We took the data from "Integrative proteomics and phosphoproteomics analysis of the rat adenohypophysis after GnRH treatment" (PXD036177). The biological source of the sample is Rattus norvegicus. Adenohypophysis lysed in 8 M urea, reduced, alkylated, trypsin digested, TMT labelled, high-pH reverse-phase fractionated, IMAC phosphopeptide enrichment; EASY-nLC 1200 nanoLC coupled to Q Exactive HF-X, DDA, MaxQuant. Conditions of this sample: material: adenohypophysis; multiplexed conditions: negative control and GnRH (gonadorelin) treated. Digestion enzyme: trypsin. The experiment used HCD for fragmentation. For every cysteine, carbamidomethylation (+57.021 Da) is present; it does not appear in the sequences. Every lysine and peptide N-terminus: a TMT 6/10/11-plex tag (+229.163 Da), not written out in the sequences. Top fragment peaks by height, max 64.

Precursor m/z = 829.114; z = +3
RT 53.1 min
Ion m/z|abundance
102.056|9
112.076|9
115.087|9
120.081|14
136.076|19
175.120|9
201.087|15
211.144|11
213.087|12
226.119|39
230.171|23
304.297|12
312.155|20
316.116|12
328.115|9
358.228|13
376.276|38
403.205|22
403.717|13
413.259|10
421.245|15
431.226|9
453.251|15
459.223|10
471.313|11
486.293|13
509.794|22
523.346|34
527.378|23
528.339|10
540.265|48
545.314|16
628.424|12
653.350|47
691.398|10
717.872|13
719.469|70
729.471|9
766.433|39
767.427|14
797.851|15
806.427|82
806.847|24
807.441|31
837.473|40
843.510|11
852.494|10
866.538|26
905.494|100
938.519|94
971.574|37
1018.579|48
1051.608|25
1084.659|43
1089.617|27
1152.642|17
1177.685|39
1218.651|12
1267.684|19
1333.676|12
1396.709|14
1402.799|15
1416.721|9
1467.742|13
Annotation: 905.494 b6, 938.519 y8, 806.427 b5, 540.265 y4, 1018.579 b7, 653.350 y5, 837.473 y7, 766.433 y6, 1089.617 b8, 1051.608 y9, 230.171 whole tag, 403.205 y3, 136.076 immonium Y, 1267.684 y11, 1152.642 y10, 201.087 internal AE, 1396.709 y12, 1467.742 y13, 358.228 b1, 1218.651 b9, 1333.676 b10, 316.116 internal AED, 471.313 b2, 691.398 b4, 528.339 b3, 175.120 y1, 1416.721 b11-H2O, 102.056 immonium E
Rank 1: QIGYDVLAEDTITALLHNNR 99%
Modified residues: only the fixed ones | Formula: C106[13C]4H178N29[15N]O35 | Explained intensity: 53% | From protein: Inositol 1,4,5-trisphosphate-gated calcium channel ITPR1 (Itpr1, P29994) | Taxon: Rattus norvegicus | Observed mass: 2484.320 Da | Order not shown by the fragments: none